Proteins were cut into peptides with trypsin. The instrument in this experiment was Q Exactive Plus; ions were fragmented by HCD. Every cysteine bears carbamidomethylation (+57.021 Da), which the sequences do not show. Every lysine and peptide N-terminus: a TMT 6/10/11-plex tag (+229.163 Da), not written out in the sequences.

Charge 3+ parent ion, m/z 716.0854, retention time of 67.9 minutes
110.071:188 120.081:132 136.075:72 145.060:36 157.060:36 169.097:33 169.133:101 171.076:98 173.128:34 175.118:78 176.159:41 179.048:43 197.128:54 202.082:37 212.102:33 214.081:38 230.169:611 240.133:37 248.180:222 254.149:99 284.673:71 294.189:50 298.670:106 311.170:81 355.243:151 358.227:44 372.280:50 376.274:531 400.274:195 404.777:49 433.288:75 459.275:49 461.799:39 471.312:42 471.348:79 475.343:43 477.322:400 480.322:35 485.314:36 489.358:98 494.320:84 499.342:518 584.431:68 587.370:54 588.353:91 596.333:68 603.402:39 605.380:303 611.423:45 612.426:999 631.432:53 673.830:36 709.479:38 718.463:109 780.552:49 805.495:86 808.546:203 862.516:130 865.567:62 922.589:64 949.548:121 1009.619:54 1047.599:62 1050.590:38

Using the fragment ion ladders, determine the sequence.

For precursor m/z 716.0854 and charge 3+: neutral mass 2145.234 Da.

y series | from C-terminus | start H2O + H+ (19.018):
y1 376.274: +357.256 = K(+229.16)
y2 477.322: +101.048 = T
y3 605.380: +128.058 = Q
y4 718.463: +113.083 = L/I
y5 805.495: +87.032 = S
y6 862.516: +57.021 = G
y7 949.548: +87.032 = S
y8 1050.590: +101.042 = T
Taking the last y ion from MH+ leaves 1095.65 = residues not identified by this step

b ladder (N-terminus first), start = proton (1.007):
b2 400.274: +399.267 = a gap (could be A + V, or G + L/I, after taking off the terminal +229.16, in either order)
b3 499.342: +99.068 = V
b4 612.426: +113.084 = L/I
b5 709.479: +97.053 = P
b6 808.546: +99.067 = V
b7 865.567: +57.021 = G
b8 922.589: +57.022 = G
b9 1009.619: +87.030 = S

Across the two ladders, b 1009.619 to the complement of y 1050.590: 87.04 = S

Result: (399.267 Da)VLPVGGSSTSGSLQTK, incomplete where a mass is shown. Each L may be isoleucine.

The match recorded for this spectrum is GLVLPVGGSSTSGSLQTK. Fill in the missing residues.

399.267 = (tmt)-GL (calculated 399.268)
The peptide's calculated mass is 2145.241 Da.

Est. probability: 99%
Ion assignments:
145.060  internal-GS
169.133  internal-PV-CO
197.128  internal-PV
202.082  internal-GGS
230.169  tag ion
254.149  internal-PVG
294.189  y3-H2O++
311.170  internal-PVGG
372.280  a2
376.274  y1
400.274  b2
471.348  a3
477.322  y2
499.342  b3
584.431  a4
587.370  y3-H2O
588.353  y3-NH3
605.380  y3
612.426  b4
709.479  b5
718.463  y4
780.552  a6
805.495  y5
808.546  b6
862.516  y6
865.567  b7
922.589  b8
949.548  y7
1009.619  b9
1050.590  y8